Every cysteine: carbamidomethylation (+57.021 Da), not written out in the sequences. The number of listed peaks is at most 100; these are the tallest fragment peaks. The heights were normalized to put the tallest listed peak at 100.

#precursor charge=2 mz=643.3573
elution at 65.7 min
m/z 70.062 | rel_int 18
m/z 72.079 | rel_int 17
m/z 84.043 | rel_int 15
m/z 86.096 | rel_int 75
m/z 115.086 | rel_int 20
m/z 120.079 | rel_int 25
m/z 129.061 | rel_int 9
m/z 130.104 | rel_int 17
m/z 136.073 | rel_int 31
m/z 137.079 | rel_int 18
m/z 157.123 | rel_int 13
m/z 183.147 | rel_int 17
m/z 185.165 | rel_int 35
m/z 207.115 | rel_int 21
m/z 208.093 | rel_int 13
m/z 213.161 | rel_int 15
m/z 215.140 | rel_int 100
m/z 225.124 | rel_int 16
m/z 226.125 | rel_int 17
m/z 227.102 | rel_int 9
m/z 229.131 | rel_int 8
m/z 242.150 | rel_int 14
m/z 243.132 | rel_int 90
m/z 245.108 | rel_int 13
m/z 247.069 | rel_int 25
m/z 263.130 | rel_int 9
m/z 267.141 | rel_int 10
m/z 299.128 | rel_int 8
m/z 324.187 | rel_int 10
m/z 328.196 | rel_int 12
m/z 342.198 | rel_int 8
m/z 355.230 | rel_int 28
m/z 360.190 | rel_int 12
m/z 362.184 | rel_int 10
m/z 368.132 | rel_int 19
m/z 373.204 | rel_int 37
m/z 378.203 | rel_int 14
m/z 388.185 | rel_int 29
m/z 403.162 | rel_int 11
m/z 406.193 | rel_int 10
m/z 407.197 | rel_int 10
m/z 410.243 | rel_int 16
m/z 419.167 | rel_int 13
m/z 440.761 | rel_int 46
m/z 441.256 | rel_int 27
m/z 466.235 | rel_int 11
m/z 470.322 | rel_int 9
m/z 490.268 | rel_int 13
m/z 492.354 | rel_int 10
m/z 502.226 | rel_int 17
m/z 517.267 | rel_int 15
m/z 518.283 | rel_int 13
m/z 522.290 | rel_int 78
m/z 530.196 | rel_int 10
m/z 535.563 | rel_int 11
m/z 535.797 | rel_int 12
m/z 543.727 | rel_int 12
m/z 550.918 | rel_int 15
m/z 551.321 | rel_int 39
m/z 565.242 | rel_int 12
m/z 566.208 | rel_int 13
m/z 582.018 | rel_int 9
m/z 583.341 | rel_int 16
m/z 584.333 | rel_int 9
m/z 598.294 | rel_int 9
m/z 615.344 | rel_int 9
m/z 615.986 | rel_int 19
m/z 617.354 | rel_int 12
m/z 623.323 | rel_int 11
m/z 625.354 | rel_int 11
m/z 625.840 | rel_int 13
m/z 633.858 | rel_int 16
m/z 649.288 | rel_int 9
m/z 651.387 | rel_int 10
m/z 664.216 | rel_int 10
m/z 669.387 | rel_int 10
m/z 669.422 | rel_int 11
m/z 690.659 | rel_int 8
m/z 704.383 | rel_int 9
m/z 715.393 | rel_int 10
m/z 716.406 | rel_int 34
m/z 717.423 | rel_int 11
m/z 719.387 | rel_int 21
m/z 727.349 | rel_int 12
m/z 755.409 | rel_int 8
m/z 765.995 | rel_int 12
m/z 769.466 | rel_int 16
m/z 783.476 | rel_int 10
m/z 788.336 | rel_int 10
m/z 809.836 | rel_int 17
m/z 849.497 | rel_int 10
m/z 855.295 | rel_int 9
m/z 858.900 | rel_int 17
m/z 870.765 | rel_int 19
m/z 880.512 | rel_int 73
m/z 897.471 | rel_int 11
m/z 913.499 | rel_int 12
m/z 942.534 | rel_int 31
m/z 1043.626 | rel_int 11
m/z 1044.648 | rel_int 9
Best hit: ELYPSLPLPEK [0.98]
Molecular formula: C61H96N12O18
Monoisotopic mass: 1284.6966 Da
Error: +2.7 ppm
Matched intensity: 36%
Bonds covered: 4 of 10
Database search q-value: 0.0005
Neutral mass: 1284.700 Da
Residues whose order the peaks leave open: E1-L2, P4-L6, P7-L8, P9-K11
Assignments:
215.140 → a2
243.132 → b2
522.290 → y9^2
86.096 → imm. L/I
880.512 → y8
440.761 → y8^2
373.204 → y3
136.073 → imm. Y
388.185 → b3-H2O
70.062 → imm. P
583.341 → y5
225.124 → b2-H2O
84.043 → imm. E-H2O
378.203 → a3
913.499 → b8
406.193 → b3

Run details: Sample from Morus alba. Conditions of this sample: material: suspension culture cells; extract: total protein, phenol extraction, tryptic digest; time: 24 h. The protease here was trypsin. Mass spectrometer: 6550 iFunnel Q-TOF LC/MS. Fragmentation method: CID.